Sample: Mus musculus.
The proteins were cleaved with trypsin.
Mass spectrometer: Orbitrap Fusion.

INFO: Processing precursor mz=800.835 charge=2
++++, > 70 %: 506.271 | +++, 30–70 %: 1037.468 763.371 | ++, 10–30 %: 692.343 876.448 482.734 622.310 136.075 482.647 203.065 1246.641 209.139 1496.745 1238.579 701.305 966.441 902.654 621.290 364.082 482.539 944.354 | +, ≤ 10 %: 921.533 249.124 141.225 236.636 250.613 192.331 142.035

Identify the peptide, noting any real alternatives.
  SDC[Carboxymethyl]SLC[Carboxymethyl]LAADPAYR: very high, 99%

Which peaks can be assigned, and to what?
[(136.075, "immonium Y"), (203.065, "b2"), (364.082, "b3"), (506.271, "y4"), (621.290, "y5"), (692.343, "y6"), (763.371, "y7"), (876.448, "y8"), (1037.468, "y9")]